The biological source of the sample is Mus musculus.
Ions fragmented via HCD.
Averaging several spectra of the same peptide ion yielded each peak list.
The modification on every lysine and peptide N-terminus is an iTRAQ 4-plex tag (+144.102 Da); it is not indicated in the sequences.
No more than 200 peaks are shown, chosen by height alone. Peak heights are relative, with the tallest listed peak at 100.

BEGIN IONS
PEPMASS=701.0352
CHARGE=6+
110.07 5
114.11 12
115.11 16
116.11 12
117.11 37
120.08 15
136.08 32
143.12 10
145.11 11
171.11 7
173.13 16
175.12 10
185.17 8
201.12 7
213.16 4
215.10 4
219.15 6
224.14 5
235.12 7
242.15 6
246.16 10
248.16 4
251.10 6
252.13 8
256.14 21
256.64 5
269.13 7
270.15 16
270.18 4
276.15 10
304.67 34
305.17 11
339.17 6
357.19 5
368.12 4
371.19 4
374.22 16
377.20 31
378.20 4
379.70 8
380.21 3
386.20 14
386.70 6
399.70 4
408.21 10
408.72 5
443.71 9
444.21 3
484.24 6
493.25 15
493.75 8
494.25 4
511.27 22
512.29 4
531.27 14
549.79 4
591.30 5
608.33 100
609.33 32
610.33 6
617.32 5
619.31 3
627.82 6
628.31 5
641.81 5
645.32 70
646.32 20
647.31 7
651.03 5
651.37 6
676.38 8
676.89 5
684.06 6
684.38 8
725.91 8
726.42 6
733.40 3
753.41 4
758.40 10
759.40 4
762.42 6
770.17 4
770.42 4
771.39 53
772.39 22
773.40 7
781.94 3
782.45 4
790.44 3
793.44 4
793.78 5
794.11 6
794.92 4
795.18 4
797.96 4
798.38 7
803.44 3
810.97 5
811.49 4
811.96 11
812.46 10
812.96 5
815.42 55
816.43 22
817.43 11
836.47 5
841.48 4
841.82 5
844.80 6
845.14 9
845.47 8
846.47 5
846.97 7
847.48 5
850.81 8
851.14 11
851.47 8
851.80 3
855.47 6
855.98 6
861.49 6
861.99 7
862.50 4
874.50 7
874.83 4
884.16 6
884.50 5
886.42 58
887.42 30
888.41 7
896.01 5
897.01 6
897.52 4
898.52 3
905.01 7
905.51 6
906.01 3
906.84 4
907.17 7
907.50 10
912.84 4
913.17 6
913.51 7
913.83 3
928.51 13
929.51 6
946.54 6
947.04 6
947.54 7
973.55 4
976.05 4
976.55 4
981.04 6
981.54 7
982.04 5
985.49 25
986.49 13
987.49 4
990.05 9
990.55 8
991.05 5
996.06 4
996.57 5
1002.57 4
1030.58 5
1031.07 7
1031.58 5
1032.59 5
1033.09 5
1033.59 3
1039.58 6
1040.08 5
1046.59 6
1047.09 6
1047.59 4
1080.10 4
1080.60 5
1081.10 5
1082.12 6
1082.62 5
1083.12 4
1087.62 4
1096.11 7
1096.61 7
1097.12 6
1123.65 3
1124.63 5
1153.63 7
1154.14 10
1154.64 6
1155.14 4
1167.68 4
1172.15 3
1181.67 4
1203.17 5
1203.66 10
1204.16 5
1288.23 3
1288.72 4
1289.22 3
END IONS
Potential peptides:
1. MTPGNLGIVFGPTLLRPRPTDATVSLSS(+79.97)LVDYPHQAR | unlikely, 35%
2. MTPGNLGIVFGPTLLRPRPTDATVSLS(+79.97)SLVDYPHQAR | unlikely, 35%
3. MTPGNLGIVFGPTLLRPRPTDATVS(+79.97)LSSLVDYPHQAR | unlikely, 10%
Protein match: Rho GTPase-activating protein 45 (Arhgap45, Q3TBD2); Residues: 922-958; Taxon: Mus musculus
Fragment assignments (best match):
110.07	immonium H
114.11	reporter ion
115.11	reporter ion
116.11	reporter ion
117.11	reporter ion
120.08	immonium F
136.08	immonium Y
143.12	internal-LG-CO
145.11	whole tag
171.11	internal-LG
173.13	internal-TV-CO
175.12	y1
185.17	internal-IV-CO
201.12	internal-TV
213.16	internal-IV
215.10	internal-VD
235.12	internal-PH
246.16	y2
248.16	a1
256.14	y4²⁺
256.64	y4²⁺ iso1
269.13	internal-PGN
270.18	internal-GIV
276.15	b1
304.67	y5²⁺
305.17	y5²⁺ iso1
357.19	y3-NH3
368.12	internal-LSS(+79.97)
374.22	y3
377.20	b2
378.20	b2 iso1
386.20	y6²⁺
386.70	y6²⁺ iso1
443.71	y7²⁺
444.21	y7²⁺ iso1
484.24	y8-H2O²⁺
493.25	y8²⁺
493.75	y8²⁺ iso1
494.25	y8²⁺ iso2
511.27	y4
512.29	y4 iso1
531.27	b4
549.79	y9²⁺
591.30	y5-NH3
608.33	y5
609.33	y5 iso1
610.33	y5 iso2
617.32	a5
627.82	y11-H3PO4²⁺
628.31	y11-H3PO4²⁺ iso1
645.32	b5
646.32	b5 iso1
647.31	b5 iso2
758.40	b6
759.40	b6 iso1
771.39	y6
772.39	y6 iso1
773.40	y6 iso2
793.44	b21³⁺
793.78	b21³⁺ iso1
794.11	b21³⁺ iso2
815.42	b7
816.43	b7 iso1
817.43	b7 iso2
850.81	b23³⁺
851.14	b23³⁺ iso1
851.47	b23³⁺ iso2
851.80	b23³⁺ iso3
886.42	y7
887.42	y7 iso1
888.41	y7 iso2
897.52	b16-H2O²⁺
912.84	b25³⁺
913.17	b25³⁺ iso1
913.51	b25³⁺ iso2
913.83	b25³⁺ iso3
928.51	b8
929.51	b8 iso1
946.54	b17-NH3²⁺
947.04	b17-NH3²⁺ iso1
947.54	b17-NH3²⁺ iso2
985.49	y8
986.49	y8 iso1
987.49	y8 iso2